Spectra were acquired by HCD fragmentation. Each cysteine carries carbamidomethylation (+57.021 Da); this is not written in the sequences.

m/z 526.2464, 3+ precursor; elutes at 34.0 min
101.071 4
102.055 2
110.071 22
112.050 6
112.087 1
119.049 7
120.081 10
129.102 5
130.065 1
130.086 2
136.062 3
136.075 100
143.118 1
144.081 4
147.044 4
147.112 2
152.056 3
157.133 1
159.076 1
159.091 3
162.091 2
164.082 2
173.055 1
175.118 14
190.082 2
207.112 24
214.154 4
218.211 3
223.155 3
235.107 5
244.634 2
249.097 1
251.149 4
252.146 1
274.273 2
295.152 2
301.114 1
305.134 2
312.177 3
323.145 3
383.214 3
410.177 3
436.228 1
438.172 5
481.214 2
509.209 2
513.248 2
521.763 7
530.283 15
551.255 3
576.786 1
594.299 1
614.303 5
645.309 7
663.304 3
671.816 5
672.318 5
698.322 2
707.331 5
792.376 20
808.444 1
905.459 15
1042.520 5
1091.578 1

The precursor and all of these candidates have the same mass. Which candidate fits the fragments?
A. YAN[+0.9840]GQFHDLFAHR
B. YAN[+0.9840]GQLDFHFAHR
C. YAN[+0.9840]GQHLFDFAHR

C, sequence YAN[+0.9840]GQHLFDFAHR.

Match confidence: 99%
What each peak is: 101.07 immonium Q; 110.07 immonium H; 112.09 immonium R-NH3; 120.08 immonium F; 136.08 immonium Y; 173.06 N[+0.9840]G internal; 175.12 y1; 207.11 a2; 223.16 HL-CO internal; 235.11 b2; 251.15 HL internal; 295.15 y2-NH3; 301.11 N[+0.9840]GQ internal; 312.18 y2; 323.15 GQH internal; 383.21 y3; 436.23 GQHL internal; 438.17 N[+0.9840]GQH internal; 513.25 HLFD internal; 521.76 y8 2+; 530.28 y4; 576.79 y9-H2O 2+; 614.30 y10 2+; 645.31 y5; 663.30 y11-NH3 2+; 671.82 y11 2+; 672.32 y11 2+ M+1; 707.33 y12 2+; 792.38 y6; 905.46 y7; 1042.52 y8